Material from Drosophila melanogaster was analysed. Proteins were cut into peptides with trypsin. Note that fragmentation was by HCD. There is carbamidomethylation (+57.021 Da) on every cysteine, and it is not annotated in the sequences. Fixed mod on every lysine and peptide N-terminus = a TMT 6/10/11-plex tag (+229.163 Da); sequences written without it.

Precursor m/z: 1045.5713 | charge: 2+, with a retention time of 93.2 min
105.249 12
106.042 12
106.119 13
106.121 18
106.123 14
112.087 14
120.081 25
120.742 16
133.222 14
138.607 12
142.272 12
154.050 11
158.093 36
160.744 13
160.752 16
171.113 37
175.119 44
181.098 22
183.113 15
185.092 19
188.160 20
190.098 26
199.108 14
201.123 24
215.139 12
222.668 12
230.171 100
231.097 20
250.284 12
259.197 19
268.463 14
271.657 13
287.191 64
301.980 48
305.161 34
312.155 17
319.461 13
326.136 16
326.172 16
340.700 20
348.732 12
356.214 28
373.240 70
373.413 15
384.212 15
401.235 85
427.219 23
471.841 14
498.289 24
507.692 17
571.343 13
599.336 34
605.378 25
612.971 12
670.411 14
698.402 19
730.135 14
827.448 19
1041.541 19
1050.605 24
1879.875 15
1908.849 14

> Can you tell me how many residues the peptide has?
The peptide has 17 residues.

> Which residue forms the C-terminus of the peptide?
Arginine [R].

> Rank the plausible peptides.
GNPTVEVDLTTELGLFR
Reliability: 99%

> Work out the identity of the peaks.
whole tag: 230.171
b2: 401.235
a2: 373.240
b1: 287.191
y1: 175.119
y1-NH3: 158.093
b4: 599.336
y2-NH3: 305.161
immonium F: 120.081
y5: 605.378
b3: 498.289
internal PTVE: 427.219
b5: 698.402
b6: 827.448
a1: 259.197
b8: 1041.541
b2-NH3: 384.212
a5: 670.411
immonium R-NH3: 112.087
a4: 571.343

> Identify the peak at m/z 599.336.
m/z 599.336 represents b4, namely the first 4 residues (GNPT), charge 1+.